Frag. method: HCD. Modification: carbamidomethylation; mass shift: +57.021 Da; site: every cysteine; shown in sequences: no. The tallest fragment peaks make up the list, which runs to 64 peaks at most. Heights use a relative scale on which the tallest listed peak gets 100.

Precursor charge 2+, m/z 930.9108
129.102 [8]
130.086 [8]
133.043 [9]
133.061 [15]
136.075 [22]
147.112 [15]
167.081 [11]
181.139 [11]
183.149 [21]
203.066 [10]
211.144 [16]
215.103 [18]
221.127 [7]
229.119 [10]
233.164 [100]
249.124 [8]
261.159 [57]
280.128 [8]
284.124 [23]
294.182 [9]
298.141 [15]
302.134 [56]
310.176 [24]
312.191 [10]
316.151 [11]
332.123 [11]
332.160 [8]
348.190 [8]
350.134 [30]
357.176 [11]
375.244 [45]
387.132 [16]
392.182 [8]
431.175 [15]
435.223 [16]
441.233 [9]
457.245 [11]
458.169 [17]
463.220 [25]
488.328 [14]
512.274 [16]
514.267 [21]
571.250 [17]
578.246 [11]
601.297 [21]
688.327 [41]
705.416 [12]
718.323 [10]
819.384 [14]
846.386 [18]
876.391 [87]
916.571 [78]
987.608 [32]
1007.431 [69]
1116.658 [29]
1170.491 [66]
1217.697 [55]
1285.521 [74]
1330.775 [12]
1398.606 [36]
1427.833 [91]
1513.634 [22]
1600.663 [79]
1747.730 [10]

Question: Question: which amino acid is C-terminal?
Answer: K = lysine.

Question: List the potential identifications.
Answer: IFSDLDYMGMSSGFYK [near certain]

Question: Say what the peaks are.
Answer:
129.102: y1-H2O+
130.086: y1-NH3+
136.075: immonium Y
147.112: y1+
203.066: int. SD
229.119: int. DL
233.164: a2+
261.159: b2+
298.141: int. SDL-H2O
310.176: y2+
316.151: int. SDL
332.123: int. FSD-H2O
348.190: b3+
350.134: int. FSD
392.182: int. LDY
431.175: int. SDLD
435.223: a4+
457.245: y3+
463.220: b4+
514.267: y4+
601.297: y5+
688.327: y6+
876.391: y8+
1007.431: y9+
1170.491: y10+
1285.521: y11+
1398.606: y12+
1513.634: y13+
1600.663: y14+
1747.730: y15+

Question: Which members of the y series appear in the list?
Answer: y1, y2, y3, y4, y5, y6, y8, y9, y10, y11, y12, y13, y14 and y15.

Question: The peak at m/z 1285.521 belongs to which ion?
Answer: The m/z 1285.521 peak is y11+, meaning the last 11 residues (DYMGMSSGFYK), charge 1+.

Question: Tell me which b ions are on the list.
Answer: b2, b3 and b4.

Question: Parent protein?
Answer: Tryptophan--tRNA ligase, cytoplasmic (WARS1, P23381), residues 234 to 249.